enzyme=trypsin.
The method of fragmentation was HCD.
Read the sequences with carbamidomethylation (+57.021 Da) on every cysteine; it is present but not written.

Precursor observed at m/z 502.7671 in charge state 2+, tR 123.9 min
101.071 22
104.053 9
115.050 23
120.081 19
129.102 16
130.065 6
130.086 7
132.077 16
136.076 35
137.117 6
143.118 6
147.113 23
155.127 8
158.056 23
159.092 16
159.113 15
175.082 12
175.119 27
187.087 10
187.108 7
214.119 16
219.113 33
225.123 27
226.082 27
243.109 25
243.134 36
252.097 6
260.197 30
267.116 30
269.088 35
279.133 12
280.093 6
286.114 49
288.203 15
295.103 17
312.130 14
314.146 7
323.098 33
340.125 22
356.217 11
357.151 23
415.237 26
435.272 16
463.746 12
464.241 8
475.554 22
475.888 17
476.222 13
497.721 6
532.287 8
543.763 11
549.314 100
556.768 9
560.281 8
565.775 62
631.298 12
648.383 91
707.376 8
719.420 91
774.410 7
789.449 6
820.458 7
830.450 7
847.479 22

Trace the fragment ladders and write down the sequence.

The precursor appears at m/z 502.7671 with charge 2+; its neutral mass is 1003.520 Da.

Reading the y ions from the C-terminus, with water plus a proton (19.018) as the start:
y1 175.119: +156.101 = R
y2 288.203: +113.084 = L/I
y3 435.272: +147.069 = F
y4 549.314: +114.042 = N
y5 648.383: +99.069 = V
y6 719.420: +71.037 = A
y7 847.479: +128.059 = Q
Remainder from the last y ion to MH+: 157.05 = N with the terminal +43.01

With a proton (1.007) as the starting point, the b ladder from the N-terminus reads:
b1 158.056: +157.049 = N with the terminal +43.01
b2 286.114: +128.058 = Q
b3 357.151: +71.037 = A

Matched to [Carbamyl]-NQAVNFLR, 1003.520 Da calc. The masses do not tell L from I, so that choice is not read from the ladders.

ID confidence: 99%
Annotated peaks: y(4) = 549.31; y(5) = 648.38; y(6) = 719.42; b(2) = 286.11; b(2)-NH3 = 269.09; y(1) = 175.12; b(1) = 158.06; b(3) = 357.15; b(3)-NH3 = 340.13; y(7) = 847.48; imm. Q = 101.07; imm. F = 120.08; y(3) = 435.27; internal-VN = 214.12; y(2) = 288.20; y(4)-NH3 = 532.29; y(7)-NH3 = 830.45